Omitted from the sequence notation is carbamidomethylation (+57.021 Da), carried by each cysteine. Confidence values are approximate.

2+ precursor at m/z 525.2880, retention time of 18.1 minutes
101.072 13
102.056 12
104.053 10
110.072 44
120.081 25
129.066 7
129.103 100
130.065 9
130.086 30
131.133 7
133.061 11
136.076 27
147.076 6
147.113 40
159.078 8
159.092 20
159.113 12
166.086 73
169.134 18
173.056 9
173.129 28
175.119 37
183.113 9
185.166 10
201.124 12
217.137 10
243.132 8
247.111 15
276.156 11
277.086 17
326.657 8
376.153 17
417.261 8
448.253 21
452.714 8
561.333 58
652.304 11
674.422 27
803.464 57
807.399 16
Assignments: {"y1 +R": 175.12, "y4 +SSV": 448.25, "y5 +I": 561.33, "y6 +I": 674.42, "y7 +E": 803.46, "b2 +VM[+15.9949]": 247.11, "b3 +E": 376.15, "b2-CH4SO": 183.11, "imm E": 102.06, "imm M": 104.05}
Call: VM[+15.9949]EIISSVR
Estimated probability: 99%
Modified residues: oxidation on M2; Formula: C44H80N12O15S; Calculated mass: 1048.5587 Da; Error: +2.6 ppm; Bonds covered: 5 of 8; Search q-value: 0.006; From protein: Proteasome alpha-type subunits domain-containing protein (H312_00339, A0A059F5R7); Residues: 188-196; Neutral mass: 1048.561 Da

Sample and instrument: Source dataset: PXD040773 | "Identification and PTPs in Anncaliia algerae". The sample analysed here came from Anncaliia algerae. The study sought new polar tube proteins of the microsporidian Anncaliia algerae. Polar tubes were purified from germinated spores, and their proteins were extracted in three ways (total extract, SDS extract, and sequential SDS then DTT extract) and identified by LC-MS/MS. Spores germinated 2 h at 20 °C; polar tubes sonicated and purified by centrifugation; proteins extracted (total SDS/DTT, SDS, or sequential SDS then DTT), trypsin digested; nano-LC C18, Q Exactive HF-X, data-dependent acquisition, Mascot search. Recorded for this sample: material: purified polar tubes from germinated spores; extract: 2.5% SDS extract. Cleaved with trypsin. MS2 fragmentation method: HCD.